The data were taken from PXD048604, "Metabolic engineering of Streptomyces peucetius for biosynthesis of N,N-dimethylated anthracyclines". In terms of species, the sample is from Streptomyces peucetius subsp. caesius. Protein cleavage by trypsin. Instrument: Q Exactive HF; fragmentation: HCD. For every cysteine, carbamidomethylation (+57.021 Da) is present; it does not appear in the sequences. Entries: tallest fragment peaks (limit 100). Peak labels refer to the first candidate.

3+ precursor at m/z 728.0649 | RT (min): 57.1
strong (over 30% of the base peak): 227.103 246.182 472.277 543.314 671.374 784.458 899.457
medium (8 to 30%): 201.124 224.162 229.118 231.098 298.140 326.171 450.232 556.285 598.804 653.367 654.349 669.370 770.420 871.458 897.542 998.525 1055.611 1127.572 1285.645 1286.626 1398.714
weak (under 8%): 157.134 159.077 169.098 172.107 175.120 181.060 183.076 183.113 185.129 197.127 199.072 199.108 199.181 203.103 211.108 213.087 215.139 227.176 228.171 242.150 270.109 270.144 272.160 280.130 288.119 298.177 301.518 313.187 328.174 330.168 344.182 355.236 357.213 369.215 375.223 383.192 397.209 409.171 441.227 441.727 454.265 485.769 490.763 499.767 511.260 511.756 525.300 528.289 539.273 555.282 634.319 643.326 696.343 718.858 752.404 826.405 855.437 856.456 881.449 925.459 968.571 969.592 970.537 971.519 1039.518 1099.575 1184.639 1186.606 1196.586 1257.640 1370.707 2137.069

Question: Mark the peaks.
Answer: 157.134 [int. AL-28] | 159.077 [int. SA] | 169.098 [int. AP] | 185.129 [int. AL] | 197.127 [int. LT-18] | 199.108 [int. PE-28] | 199.181 [int. LL-28] | 201.124 [int. VE-28] | 203.103 [int. TE-28] | 211.108 [int. VE-18] | 213.087 [int. TE-18] | 215.139 [int. LT] | 227.103 [int. PE] | 227.176 [int. LL] | 228.171 [y2-18] | 229.118 [int. VE] | 231.098 [int. TE] | 242.150 [int. LQ] | 246.182 [y2] | 270.109 [int. ESA-18] | 272.160 [y5(2+)] | 280.130 [int. APE-18] | 288.119 [int. ESA] | 298.140 [int. APE] | 313.187 [int. LQA] | 326.171 [int. PEV] | 328.174 [b3] | 330.168 [int. TEV] | 344.182 [int. ELT] | 355.236 [int. LLQ] | 357.213 [y3-18] | 375.223 [y3] | 397.209 [int. APEV] | 441.227 [b8-18(2+)] | 441.727 [b8-17(2+)] | 450.232 [b8(2+)] | 454.265 [y4-18] | 472.277 [y4] | 490.763 [b9-18(2+)] | 499.767 [b9(2+)] | 525.300 [y5-18] | 528.289 [a5] | 543.314 [y5] | 555.282 [b10-18(2+)] | 556.285 [b5] | 598.804 [b11-18(2+)] | 634.319 [b12-18(2+)] | 643.326 [b12(2+)] | 653.367 [y6-18] | 654.349 [y6-17] | 669.370 [b6] | 671.374 [y6] | 752.404 [b7-18] | 770.420 [b7] | 784.458 [y7] | 871.458 [a8] | 881.449 [b8-18] | 897.542 [y8] | 899.457 [b8] | 968.571 [y9] | 970.537 [a9] | 998.525 [b9] | 1055.611 [y10] | 1099.575 [a10] | 1127.572 [b10] | 1184.639 [y11] | 1196.586 [b11-18] | 1257.640 [a12] | 1285.645 [b12] | 1398.714 [b13]

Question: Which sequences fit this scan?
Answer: GNRVELTEVESALLQAPEVK [99%]

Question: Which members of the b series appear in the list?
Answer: b3, b5, b6, b7, b8, b9, b10, b12 and b13.

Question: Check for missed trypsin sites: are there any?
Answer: The count is 1, after R3.

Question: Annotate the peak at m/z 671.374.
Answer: The peak at m/z 671.374 is assigned to y6, which represents the last 6 residues (QAPEVK), charge 1+.